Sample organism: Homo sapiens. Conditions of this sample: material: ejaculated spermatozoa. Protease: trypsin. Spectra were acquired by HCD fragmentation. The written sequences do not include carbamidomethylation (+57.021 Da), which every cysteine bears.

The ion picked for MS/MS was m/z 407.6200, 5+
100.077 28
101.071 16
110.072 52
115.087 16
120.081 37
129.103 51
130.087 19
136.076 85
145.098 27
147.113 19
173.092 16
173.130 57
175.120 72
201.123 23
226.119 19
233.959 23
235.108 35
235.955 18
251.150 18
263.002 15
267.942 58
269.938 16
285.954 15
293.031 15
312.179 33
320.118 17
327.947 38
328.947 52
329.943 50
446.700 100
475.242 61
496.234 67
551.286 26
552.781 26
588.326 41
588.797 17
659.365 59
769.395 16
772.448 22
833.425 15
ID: ATVPQEERHDVIALYHR [90%]
Calculated mass: 2033.0443 Da; Mass error: +9.5 ppm
Assignments: {"immonium Y": 136.08, "y1": 175.12, "y3": 475.24, "y5": 659.37, "immonium H": 110.07, "y4": 588.33, "y2": 312.18, "a2": 145.10, "y6": 772.45, "y12++": 769.40, "immonium Q": 101.07, "b2": 173.09, "y13++": 833.43}